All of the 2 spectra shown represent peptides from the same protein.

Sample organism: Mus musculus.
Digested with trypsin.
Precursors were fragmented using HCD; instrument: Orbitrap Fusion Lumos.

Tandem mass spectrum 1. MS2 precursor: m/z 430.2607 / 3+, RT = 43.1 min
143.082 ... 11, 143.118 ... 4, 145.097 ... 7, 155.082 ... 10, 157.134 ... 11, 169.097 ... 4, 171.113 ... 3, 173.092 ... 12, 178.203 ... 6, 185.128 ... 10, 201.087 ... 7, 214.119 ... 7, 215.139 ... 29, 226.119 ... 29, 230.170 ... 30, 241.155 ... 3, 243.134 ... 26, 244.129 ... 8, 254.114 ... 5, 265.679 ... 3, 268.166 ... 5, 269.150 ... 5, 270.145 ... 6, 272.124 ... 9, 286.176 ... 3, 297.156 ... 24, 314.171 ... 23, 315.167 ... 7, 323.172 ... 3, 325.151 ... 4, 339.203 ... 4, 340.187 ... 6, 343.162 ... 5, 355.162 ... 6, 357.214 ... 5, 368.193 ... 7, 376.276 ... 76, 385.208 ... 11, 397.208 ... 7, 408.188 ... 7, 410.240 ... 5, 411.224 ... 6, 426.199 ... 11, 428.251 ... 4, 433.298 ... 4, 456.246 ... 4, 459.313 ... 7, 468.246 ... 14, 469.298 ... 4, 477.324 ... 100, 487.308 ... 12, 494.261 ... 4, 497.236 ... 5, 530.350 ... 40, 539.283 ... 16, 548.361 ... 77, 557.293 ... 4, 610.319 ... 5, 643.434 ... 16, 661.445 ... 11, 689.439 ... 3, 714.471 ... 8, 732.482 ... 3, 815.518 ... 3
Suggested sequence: LEAAATALATK[+229.1629]
Estimated confidence: confident
Other contenders: none in contention
What each peak is:
* 376.276 = y1
* 477.324 = y2
* 548.361 = y3
* 661.445 = y4
* 732.482 = y5
* 243.134 = b2
* 314.171 = b3
* 385.208 = b4
* 456.246 = b5
* 557.293 = b6
* 459.313 = y2-H2O
* 530.350 = y3-H2O
* 265.679 = y3-H2O++
* 643.434 = y4-H2O
* 714.471 = y5-H2O
* 815.518 = y6-H2O
* 539.283 = b6-H2O
* 610.319 = b7-H2O
* 215.139 = a2
* 286.176 = a3
* 357.214 = a4
* 428.251 = a5
* 143.082 = int. AA
* 145.097 = int. AT-CO
* 155.082 = int. AT-H2O
* 157.134 = int. AL-CO
* 173.092 = int. AT
* 185.128 = int. AL
* 201.087 = int. EA
* 214.119 = int. AAA
* 226.119 = int. AAT-H2O
* 244.129 = int. AAT
* 254.114 = int. EAA-H2O
* 272.124 = int. EAA
* 315.167 = int. AAAT
* 343.162 = int. EAAA
* 230.170 = tag ion

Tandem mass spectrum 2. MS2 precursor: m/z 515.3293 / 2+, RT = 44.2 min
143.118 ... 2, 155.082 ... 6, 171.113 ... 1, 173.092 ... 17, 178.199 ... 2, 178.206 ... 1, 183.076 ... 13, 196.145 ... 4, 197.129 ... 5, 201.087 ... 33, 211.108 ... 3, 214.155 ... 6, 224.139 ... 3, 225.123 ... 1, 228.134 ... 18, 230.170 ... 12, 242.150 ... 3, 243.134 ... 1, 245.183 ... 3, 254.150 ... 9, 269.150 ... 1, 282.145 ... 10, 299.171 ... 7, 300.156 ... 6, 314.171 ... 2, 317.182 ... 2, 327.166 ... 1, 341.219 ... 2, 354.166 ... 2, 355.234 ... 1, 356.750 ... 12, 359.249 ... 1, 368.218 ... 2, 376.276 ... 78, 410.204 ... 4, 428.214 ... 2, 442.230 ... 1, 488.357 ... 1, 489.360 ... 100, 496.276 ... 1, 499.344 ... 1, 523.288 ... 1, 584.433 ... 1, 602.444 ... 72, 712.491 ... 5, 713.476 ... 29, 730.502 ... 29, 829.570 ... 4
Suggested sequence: EAVQLLK[+229.1629]
Estimated confidence: confident
Other contenders: none in contention
What each peak is:
* 376.276 = y1
* 489.360 = y2
* 602.444 = y3
* 730.502 = y4
* 829.570 = y5
* 201.087 = b2
* 300.156 = b3
* 428.214 = b4
* 359.249 = y1-NH3
* 584.433 = y3-H2O
* 712.491 = y4-H2O
* 713.476 = y4-NH3
* 183.076 = b2-H2O
* 282.145 = b3-H2O
* 410.204 = b4-H2O
* 523.288 = b5-H2O
* 173.092 = a2
* 143.118 = int. AV-CO
* 171.113 = int. AV
* 214.155 = int. QL-CO
* 228.134 = int. VQ
* 242.150 = int. QL
* 299.171 = int. AVQ
* 341.219 = int. VQL
* 355.234 = int. QLL
* 230.170 = tag ion

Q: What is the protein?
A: Large ribosomal subunit protein uL4 (Rpl4, Q9D8E6).

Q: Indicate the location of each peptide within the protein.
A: EAVQLLK (166-172), LEAAATALATK (354-364).

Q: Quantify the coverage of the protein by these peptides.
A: They cover 18 of 419 residues (4%).